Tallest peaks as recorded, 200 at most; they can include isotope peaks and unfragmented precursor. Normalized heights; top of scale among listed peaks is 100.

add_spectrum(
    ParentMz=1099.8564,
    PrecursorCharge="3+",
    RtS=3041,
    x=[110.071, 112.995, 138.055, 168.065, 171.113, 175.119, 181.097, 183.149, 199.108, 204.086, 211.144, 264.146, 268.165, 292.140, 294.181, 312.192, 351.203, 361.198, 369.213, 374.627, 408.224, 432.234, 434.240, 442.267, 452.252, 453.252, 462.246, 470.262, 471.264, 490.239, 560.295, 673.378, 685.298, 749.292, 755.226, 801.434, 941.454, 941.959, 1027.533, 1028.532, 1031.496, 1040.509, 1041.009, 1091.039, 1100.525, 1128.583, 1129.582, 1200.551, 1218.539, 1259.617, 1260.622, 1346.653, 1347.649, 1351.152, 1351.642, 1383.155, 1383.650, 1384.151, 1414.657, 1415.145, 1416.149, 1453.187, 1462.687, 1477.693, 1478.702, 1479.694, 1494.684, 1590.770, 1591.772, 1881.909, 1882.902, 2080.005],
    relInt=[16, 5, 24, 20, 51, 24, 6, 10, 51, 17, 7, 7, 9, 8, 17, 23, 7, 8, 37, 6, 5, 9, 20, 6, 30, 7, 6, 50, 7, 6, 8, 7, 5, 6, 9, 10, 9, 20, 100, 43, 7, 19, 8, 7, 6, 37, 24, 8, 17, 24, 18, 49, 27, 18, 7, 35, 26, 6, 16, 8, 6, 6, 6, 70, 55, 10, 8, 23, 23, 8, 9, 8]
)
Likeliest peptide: TPIGTPAM(+15.99)NM(+15.99)ATPTPGHIMSMTPEQLQAWR (possible); else TPLGTPAM(+15.99)NM(+15.99)ATPTPGHLMSMTPEQLQAWR (possible)
The I/L forms fit the peaks equally well.
Measured neutral mass: 3296.547 Da
Explained peaks for the first candidate: 175.12: y1+, 361.20: y2+, 432.23: y3+, 560.30: y4+, 673.38: y5+, 801.43: y6+, 1027.53: y8+, 1128.58: y9+, 1259.62: y10+, 1346.65: y11+, 1477.69: y12+, 1590.77: y13+, 1881.91: y16+, 941.45: y16++, 2080.01: y18+, 1040.51: y18++, 1091.04: y19++, 1414.66: y25++, 199.11: b2+, 312.19: b3+, 369.21: b4+, 470.26: b5+, 1218.54: b12+, 1031.50: y18-H2O++, 181.10: b2-H2O+, 294.18: b3-H2O+, 351.20: b4-H2O+, 452.25: b5-H2O+, 171.11: a2+, 442.27: a5+, 183.15: int(PI-CO), 211.14: int(PI), 268.17: int(PIG), 292.14: int(PGH), 490.24: int(PTPGH), 110.07: immonium H, 453.25: b5-H2O+ isotope, 471.26: b5+ isotope, 941.96: y16++ isotope, 1028.53: y8+ isotope, 1041.01: y18++ isotope, 1129.58: y9+ isotope, 1260.62: y10+ isotope, 1347.65: y11+ isotope, 1478.70: y12+ isotope, 1479.69: y12+ 2nd isotope, 1591.77: y13+ isotope, 1882.90: y16+ isotope

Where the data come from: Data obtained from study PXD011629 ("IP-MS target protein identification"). Sample details: material: SDS-PAGE gel band of immunoprecipitate; treatment: immunoprecipitation with monoclonal antibody; extract: antibody pull-down, in-gel digest. Protein cleavage by trypsin. Fragmented by HCD.